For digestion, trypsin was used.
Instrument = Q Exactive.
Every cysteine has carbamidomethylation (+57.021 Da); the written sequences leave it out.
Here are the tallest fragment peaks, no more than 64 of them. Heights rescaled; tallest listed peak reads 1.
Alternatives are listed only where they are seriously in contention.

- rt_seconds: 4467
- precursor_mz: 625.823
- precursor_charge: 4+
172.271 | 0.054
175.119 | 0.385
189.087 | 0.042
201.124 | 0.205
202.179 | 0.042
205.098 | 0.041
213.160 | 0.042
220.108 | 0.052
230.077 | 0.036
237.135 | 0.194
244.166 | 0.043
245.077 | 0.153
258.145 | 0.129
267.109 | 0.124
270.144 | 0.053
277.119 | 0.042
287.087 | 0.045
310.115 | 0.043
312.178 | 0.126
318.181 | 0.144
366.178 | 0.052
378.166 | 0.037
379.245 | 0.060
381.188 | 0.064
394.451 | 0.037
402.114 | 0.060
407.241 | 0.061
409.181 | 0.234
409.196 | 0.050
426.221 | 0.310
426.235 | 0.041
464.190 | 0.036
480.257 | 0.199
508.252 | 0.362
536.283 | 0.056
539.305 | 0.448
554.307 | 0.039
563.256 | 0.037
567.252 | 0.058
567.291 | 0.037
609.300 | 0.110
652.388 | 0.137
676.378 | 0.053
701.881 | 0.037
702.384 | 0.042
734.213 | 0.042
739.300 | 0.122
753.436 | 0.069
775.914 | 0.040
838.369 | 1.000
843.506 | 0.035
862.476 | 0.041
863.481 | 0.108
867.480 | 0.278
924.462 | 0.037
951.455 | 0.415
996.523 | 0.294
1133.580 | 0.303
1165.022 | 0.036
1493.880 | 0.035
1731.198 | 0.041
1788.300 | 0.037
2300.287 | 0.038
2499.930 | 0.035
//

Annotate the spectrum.
y1 +R (175.119) | y2 +H (312.178) | y3 +N (426.221) | y4 +L (539.305) | y5 +L (652.388) | y6 +T (753.436) | y7 +N (867.480) | y8 +E (996.523) | y9 +H (1133.580) | y9^2 (567.291) | y12^2 +GIV (701.881) | b4 (409.181) | b4^2 (205.098) | b5 +V (508.252) | b6 +T (609.300) | b9 +GGD (838.369) | b10 +I (951.455) | y3-NH3 (409.196) | y5-NH3^2 (318.181) | a4 (381.188) | a5 (480.257) | int VT (201.124) | int IV (213.160) | int GGD (230.077) | int HV (237.135) | int VTG (258.145) | int HE (267.109) | int GDH (310.115) | int VHE (366.178) | int GIVH (407.241) | y12^2 isotope (702.384)

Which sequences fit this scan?
VGDHVTGGDIFGIVHENTLLNHR
Certainty: 99%

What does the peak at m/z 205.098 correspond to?
At m/z 205.098 the ion is b4^2, which denotes the first 4 residues (VGDH), charge 2+.

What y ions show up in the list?
y1, y2, y3, y4, y5, y6, y7, y8, y9 and y12.